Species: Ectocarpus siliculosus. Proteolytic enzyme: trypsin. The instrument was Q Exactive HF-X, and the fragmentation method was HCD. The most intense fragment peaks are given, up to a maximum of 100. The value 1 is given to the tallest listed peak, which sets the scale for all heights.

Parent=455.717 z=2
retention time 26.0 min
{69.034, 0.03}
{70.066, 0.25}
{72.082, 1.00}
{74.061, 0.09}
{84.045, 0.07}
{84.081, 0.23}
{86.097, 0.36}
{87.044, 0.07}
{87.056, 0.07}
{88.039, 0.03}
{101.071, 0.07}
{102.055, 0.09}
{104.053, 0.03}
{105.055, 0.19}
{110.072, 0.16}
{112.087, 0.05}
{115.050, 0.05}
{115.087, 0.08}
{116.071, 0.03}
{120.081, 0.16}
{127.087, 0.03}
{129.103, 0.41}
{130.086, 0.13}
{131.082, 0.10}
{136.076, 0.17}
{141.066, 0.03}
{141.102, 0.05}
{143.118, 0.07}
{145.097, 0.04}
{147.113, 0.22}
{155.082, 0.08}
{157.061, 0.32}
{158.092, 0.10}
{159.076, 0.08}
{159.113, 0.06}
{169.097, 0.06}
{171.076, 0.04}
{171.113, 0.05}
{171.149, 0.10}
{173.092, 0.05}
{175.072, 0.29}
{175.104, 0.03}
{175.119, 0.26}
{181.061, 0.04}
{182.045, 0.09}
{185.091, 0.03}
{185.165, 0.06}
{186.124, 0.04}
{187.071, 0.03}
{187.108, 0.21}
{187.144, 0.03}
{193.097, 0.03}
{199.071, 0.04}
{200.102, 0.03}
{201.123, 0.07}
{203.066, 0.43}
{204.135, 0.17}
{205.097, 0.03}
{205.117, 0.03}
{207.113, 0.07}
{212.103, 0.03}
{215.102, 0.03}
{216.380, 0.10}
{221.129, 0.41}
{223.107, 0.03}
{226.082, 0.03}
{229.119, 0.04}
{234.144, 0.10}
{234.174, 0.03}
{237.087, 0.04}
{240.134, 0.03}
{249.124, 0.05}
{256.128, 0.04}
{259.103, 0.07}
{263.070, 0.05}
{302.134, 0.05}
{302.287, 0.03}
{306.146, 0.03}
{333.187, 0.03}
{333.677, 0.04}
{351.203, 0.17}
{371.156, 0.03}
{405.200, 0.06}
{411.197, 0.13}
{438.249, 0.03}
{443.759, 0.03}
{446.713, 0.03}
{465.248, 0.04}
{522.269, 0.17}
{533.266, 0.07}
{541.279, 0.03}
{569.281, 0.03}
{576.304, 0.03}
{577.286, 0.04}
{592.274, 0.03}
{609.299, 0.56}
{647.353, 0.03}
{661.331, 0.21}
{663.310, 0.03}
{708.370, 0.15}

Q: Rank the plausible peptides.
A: SDVSGNFGK
Confidence: 99%

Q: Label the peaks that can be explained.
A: immonium V = 72.082, y6 = 609.299, b2 = 203.066, y1-H2O = 129.103, a2 = 175.072, immonium K-NH3 = 84.081, y1 = 147.113, y2-NH3 = 187.108, y3 = 351.203, y5 = 522.269, y2 = 204.135, immonium F = 120.081, y7 = 708.370, y1-NH3 = 130.086, internal SGN = 259.103, immonium N = 87.056, b3 = 302.134, y2-H2O = 186.124, y4 = 465.248, parent-H2O++ = 446.713, immonium D = 88.039, b4-H2O = 371.156, y6-NH3 = 592.274
Looks chimeric with: TFGAAEASR, 2+, precursor 455.22. Ions: y1 = 175.119, b2 = 249.124, b3 = 306.146, y3 = 333.187, y5 = 533.266, y7 = 661.331